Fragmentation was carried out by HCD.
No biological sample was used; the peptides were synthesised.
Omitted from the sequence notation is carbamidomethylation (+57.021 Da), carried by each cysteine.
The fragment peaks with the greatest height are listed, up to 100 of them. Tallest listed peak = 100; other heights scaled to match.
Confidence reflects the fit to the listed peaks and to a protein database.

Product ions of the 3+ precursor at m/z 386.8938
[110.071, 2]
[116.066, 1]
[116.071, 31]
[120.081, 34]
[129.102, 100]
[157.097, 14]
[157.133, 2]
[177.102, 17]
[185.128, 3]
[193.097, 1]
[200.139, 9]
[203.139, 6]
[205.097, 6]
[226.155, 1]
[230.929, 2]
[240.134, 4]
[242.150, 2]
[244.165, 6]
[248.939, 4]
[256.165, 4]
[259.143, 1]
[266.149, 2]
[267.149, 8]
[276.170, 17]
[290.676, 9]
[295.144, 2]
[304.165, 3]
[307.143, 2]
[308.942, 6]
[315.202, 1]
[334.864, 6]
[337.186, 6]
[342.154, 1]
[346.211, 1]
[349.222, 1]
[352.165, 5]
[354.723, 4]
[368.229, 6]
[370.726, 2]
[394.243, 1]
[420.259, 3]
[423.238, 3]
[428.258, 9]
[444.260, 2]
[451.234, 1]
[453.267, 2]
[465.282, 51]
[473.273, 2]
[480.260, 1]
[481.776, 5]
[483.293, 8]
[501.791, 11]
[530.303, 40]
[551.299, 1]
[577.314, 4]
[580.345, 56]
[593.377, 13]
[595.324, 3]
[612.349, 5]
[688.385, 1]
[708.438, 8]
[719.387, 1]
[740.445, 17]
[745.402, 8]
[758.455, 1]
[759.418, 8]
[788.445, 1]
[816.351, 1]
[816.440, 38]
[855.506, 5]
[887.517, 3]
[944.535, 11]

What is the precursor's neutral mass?
It comes to 1157.660 Da, via (m/z − 1.00728) × 3.

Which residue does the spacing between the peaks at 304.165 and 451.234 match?
Delta = 147.069; match: phenylalanine (F) (residue mass 147.068).

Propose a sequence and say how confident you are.
VGFFKPPAAKP - secure, 99%

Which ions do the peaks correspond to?
- 116.071: y1
- 244.165: y2
- 315.202: y3
- 483.293: y5
- 242.150: y5++
- 580.345: y6
- 290.676: y6++
- 708.438: y7
- 354.723: y7++
- 855.506: y8
- 428.258: y8++
- 501.791: y9++
- 334.864: y9+++
- 530.303: y10++
- 157.097: b2
- 304.165: b3
- 451.234: b4
- 226.155: y2-H2O
- 368.229: y4-H2O
- 346.211: y7-NH3++
- 129.102: a2
- 276.170: a3
- 423.238: a4
- 177.102: internal GF-CO
- 200.139: internal AK
- 205.097: internal GF
- 240.134: internal PAA
- 266.149: internal PPA
- 267.149: internal FF-CO
- 295.144: internal FF
- 337.186: internal PPAA
- 352.165: internal GFF
- 394.243: internal KPPA
- 465.282: internal PPAAK
- 480.260: internal GFFK
- 120.081: imm F